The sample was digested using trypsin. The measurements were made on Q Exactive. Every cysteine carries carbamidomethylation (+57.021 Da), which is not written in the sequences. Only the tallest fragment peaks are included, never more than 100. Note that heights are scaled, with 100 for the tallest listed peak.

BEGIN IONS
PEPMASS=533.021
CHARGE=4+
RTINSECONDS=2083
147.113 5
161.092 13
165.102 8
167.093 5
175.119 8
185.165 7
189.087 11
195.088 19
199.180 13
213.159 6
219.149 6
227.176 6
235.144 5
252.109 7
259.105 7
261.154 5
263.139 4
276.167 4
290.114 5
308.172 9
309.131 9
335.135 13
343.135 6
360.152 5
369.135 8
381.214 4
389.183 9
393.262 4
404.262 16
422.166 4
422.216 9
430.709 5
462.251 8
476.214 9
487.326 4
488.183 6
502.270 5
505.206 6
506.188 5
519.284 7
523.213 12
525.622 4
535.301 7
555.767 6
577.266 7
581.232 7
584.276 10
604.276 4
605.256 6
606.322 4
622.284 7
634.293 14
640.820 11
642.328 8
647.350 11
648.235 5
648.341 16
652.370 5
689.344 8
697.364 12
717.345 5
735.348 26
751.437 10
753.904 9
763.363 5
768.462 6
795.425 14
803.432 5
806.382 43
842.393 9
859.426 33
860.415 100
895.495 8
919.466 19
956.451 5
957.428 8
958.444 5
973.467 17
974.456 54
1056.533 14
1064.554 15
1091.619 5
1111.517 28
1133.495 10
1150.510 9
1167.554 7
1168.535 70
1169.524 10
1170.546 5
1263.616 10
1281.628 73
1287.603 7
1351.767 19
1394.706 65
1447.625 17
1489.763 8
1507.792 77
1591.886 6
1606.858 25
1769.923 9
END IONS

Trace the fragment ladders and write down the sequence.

From precursor m/z 533.021 and charge 4+, the neutral mass comes to 2128.055 Da.

y ions read from the C-terminal end; the starting point is water plus a proton (19.018):
y1 175.119: +156.101 = R
y2 276.167: +101.048 = T
y3 404.262: +128.095 = K
y4 519.284: +115.022 = perhaps D
y5 648.341: +129.057 = E
y6 763.363: +115.022 = D
y7 860.415: +97.052 = P
y8 974.456: +114.041 = N
y9 1111.517: +137.061 = H
y10 1168.535: +57.018 = G
y11 1281.628: +113.093 = L/I
y12 1394.706: +113.078 = L/I
y13 1507.792: +113.086 = L/I
y14 1606.858: +99.066 = V
y15 1769.923: +163.065 = Y
Taking the last y ion from MH+ leaves 359.14 = a gap, left open

b ladder (N-terminus first), start = proton (1.007):
b2 189.087: +188.080 = maybe G + M, or S + T; order not shown
b4 360.152: +171.065 = maybe G + N; order not shown
b5 523.213: +163.061 = Y
b6 622.284: +99.071 = V

Partial sequence: [188.080][171.065]YVLLLGHNPDE[115.022]KTR. L = Leu or Ile.

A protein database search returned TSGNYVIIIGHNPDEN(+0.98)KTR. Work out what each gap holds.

Gap 188.080 -> TS (188.080)
Gap 171.065 -> GN (171.064)
Gap 115.022 -> N(+0.98) (115.027)
Its calculated mass is 2128.055 Da, and the precursor gives 2128.055.

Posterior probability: 0.98
Peak identities:
161.092  a_2
167.093  int GH-CO
175.119  y_1
185.165  int VI-CO
189.087  b_2
195.088  int GH
199.180  int II-CO
213.159  int VI
227.176  int II
235.144  int YV-CO
252.109  int HN
259.105  int SGN
263.139  int YV
276.167  y_2
308.172  int IGH
309.131  int GHN
335.135  int GNY
360.152  b_4
404.262  y_3
422.166  int SGNY
422.216  int IGHN
430.709  y_7 2+
502.270  y_4-NH3
505.206  b_5-H2O
506.188  b_5-NH3
519.284  y_4
523.213  b_5
604.276  b_6-H2O
605.256  b_6-NH3
622.284  b_6
648.341  y_5
689.344  y_12-NH3 2+
763.363  y_6
795.425  y_14-NH3 2+
842.393  y_7-H2O
860.415  y_7
956.451  y_8-H2O
957.428  y_8-NH3
974.456  y_8
1111.517  y_9
1168.535  y_10
1263.616  y_11-H2O
1281.628  y_11
1394.706  y_12
1489.763  y_13-H2O
1507.792  y_13
1606.858  y_14
1769.923  y_15